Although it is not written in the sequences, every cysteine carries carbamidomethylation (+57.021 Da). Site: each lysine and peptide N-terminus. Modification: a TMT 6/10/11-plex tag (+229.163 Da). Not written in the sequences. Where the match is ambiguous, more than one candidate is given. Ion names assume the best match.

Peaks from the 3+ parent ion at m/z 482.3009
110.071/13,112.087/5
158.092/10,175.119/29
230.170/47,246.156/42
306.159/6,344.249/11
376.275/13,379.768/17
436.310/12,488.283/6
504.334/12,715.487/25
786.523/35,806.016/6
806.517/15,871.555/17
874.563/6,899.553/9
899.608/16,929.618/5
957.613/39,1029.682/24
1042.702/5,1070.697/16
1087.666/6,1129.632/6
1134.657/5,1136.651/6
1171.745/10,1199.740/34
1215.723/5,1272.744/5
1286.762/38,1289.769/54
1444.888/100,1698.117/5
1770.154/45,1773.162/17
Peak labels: imm R-17 at 112.09, y_1-17 at 158.09, y_1 at 175.12, tag ion at 230.17, y_2 at 246.16, y_4 at 488.28, b_2 at 715.49, a_4 at 929.62, b_4 at 957.61, a_5 at 1042.70, b_5 at 1070.70, y_7 at 1087.67, a_6 at 1171.75, b_6 at 1199.74, precursor at 1444.89
Ranked matches:
* QKIELEAR	99%
Mass error: -0.4 ppm
Explained intensity: 49%
Bond coverage: 6 of 7
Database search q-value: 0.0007
Protein match: Isoform 3 of Dystonin (DST, Q03001-3)
Location: 1313-1320
Species: Homo sapiens
Residues the ladder does not order: I3-E4

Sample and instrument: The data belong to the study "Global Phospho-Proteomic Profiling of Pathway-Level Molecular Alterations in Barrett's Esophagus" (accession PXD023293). Sampled organism(s): Homo sapiens. Experimental condition: material: esophageal biopsy; multiplexed: Barrett's esophagus, paired adjacent normal and non-Barrett's control biopsies. Peptides were produced with trypsin as the protease. The experiment used Q Exactive HF-X as its mass spectrometer. Multiply charged fragments may be listed at their singly charged m/z, since the data were charge-deconvoluted.